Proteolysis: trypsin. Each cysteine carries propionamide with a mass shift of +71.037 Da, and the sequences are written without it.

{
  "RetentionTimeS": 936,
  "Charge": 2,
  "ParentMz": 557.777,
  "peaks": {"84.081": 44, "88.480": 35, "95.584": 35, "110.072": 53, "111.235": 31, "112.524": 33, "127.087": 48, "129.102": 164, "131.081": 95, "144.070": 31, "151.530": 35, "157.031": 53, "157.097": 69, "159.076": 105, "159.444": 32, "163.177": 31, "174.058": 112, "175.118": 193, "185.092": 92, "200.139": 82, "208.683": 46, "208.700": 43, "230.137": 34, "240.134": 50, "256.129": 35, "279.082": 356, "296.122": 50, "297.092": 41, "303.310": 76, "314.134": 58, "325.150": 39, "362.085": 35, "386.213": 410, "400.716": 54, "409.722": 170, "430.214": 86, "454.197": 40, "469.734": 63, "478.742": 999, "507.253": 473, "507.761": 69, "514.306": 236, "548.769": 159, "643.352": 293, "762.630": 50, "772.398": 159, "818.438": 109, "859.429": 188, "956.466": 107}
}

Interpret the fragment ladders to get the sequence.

The precursor's neutral mass is 1113.539 Da, given m/z 557.777 and charge 2+.

From the C-terminus, the y series, with water plus one proton (19.018) as its origin:
y1 175.118: +156.100 = R
y3 386.213: +211.095 = perhaps N + P (order unknown)
y4 514.306: +128.093 = K
y5 643.352: +129.046 = E
y6 772.398: +129.046 = E
y7 859.429: +87.031 = S
Final y -> MH+: 255.12 = a gap, left open

Starting from a proton (1.007), the b series reads from the N-terminus:
b2 159.076: +158.069 = perhaps A + S, or G + T (order unknown)
b3 256.129: +97.053 = P

What the steps support is <gap 158.069>PSEEK<gap 211.095>R; they leave the rest open.

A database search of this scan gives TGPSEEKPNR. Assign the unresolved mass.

TG accounts for the 158.069 gap (calc. 158.069).
PN accounts for the 211.095 gap (calc. 211.096).
Calculated mass 1113.541 Da; observed 1113.539 Da.

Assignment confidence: 99%
Annotation: 175.12: y1, 386.21: y3, 514.31: y4, 643.35: y5, 772.40: y6, 859.43: y7, 430.21: y7^2+, 478.74: y8^2+, 507.25: y9^2+, 159.08: b2, 256.13: b3, 469.73: y8-H2O^2+, 325.15: b4-H2O, 454.20: b5-H2O, 131.08: a2, 548.77: p-H2O^2+, 157.10: int PS-CO, 185.09: int PS, 296.12: int PSE-H2O, 314.13: int PSE, 84.08: K-NH3 immonium